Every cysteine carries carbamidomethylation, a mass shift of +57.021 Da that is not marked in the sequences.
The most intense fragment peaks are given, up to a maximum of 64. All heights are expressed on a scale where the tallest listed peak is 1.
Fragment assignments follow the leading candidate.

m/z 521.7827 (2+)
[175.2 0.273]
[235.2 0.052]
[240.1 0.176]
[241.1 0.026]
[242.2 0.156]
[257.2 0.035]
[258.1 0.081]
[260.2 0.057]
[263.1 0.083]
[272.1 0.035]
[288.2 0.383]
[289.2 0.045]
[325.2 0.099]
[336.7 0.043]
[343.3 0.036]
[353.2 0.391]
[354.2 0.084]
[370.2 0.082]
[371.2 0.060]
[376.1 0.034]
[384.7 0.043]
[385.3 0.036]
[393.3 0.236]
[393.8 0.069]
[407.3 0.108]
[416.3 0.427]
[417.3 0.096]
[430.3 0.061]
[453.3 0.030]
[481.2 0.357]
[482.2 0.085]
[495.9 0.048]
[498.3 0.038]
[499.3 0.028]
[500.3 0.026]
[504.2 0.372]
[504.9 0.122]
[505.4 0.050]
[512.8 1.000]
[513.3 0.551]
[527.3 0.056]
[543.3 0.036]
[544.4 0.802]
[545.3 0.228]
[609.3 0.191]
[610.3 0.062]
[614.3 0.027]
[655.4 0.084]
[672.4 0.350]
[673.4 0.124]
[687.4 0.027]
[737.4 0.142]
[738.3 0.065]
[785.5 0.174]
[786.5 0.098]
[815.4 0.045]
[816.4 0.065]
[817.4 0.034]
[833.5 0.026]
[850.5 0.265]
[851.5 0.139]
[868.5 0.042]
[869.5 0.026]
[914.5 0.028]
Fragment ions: 175.2: y1; 288.2: y2; 416.3: y3; 544.4: y4; 672.4: y5; 336.7: y5++; 785.5: y6; 393.3: y6++; 258.1: b2; 371.2: b3; 499.3: b4; 868.5: b7; 527.3: y4-NH3; 655.4: y5-NH3; 240.1: b2-H2O; 353.2: b3-H2O; 481.2: b4-H2O; 609.3: b5-H2O; 737.4: b6-H2O; 850.5: b7-H2O; 343.3: a3; 512.8: prec-H2O++; 417.3: y3 13C; 482.2: b4-H2O 13C; 545.3: y4 13C; 673.4: y5 13C; 786.5: y6 13C; 869.5: b7 13C
Likeliest peptide: EQLQQQLR
Estimated probability: 99%
Molecular formula: C43H75N15O15
Share of listed intensity explained: 68%
From protein: Uncharacterized protein (AB1Y20_007492, A0AB34IVK8)
Protein positions: 191-198
Organism: Prymnesium parvum
Observed mass: 1041.551 Da

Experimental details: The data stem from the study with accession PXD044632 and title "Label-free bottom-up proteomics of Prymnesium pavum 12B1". Species: Prymnesium parvum. The sample: strain: 12B1; material: lyophilized cell pellet; extract: tryptic peptides (urea/SDS lysate). The proteins underwent trypsin digestion. Instrument and fragmentation method: Orbitrap Fusion, CID. MS2 resolution: low (0.5 m/z tolerance).